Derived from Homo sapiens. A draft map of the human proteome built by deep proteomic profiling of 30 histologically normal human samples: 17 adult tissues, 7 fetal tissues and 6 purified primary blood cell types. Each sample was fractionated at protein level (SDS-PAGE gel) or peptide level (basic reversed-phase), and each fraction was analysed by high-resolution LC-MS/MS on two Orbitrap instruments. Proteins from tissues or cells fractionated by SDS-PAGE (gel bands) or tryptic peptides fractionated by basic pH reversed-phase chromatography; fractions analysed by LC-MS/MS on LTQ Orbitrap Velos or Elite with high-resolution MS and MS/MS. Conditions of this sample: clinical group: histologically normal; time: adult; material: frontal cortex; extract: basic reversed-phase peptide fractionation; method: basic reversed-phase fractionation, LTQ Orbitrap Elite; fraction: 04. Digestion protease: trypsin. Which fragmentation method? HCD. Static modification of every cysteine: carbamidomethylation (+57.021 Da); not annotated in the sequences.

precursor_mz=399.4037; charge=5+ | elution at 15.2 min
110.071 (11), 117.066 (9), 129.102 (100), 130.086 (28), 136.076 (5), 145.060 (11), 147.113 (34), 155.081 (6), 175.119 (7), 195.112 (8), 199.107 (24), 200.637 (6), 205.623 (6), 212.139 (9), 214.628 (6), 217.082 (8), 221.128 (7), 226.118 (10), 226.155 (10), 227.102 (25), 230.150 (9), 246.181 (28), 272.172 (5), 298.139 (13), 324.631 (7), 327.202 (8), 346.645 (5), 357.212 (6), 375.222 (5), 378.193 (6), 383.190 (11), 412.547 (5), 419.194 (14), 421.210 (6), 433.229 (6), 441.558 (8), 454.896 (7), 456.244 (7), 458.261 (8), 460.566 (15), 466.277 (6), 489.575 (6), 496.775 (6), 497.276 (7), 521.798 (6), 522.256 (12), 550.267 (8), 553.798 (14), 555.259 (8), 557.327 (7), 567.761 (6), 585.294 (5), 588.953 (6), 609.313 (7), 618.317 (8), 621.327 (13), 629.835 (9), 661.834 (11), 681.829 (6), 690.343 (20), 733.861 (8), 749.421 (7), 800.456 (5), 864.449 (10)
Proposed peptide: TKPEASGSENKDKVM[Oxidation]EVK
Estimated confidence: 99%
Elemental formula: C82H141N23O32S
Precursor mass error: -0.6 ppm
Intensity explained: 74%
Bonds covered: 16 of 17
Protein match: Guanylate cyclase soluble subunit alpha-2 (GUCY1A2, P33402)
Position in protein: 390-407
Species: Homo sapiens
Observed mass: 1991.982 Da
Residues whose order the peaks leave open: T1-K2
What each peak is: 117.07 -> internal SG-28, 129.10 -> y1-18, 130.09 -> y1-17, 145.06 -> internal SG, 147.11 -> y1, 199.11 -> internal PE-28, 212.14 -> b2-18, 217.08 -> internal SE, 226.16 -> internal KP, 227.10 -> internal PE, 230.15 -> b2, 246.18 -> y2, 298.14 -> internal PEA, 327.20 -> b3, 357.21 -> y3-18, 375.22 -> y3, 412.55 -> y10^3, 441.56 -> y11^3, 456.24 -> b4, 458.26 -> y4-64, 460.57 -> y12^3, 489.58 -> y13^3, 496.78 -> y8^2, 497.28 -> y8^2 isotope, 521.80 -> y9-64^2, 522.26 -> y4, 553.80 -> y9^2, 557.33 -> y5-64, 609.31 -> y10-18^2, 618.32 -> y10^2, 621.33 -> y5, 629.84 -> y11-64^2, 661.83 -> y11^2, 681.83 -> y12-17^2, 690.34 -> y12^2, 733.86 -> y13^2, 749.42 -> y6, 864.45 -> y7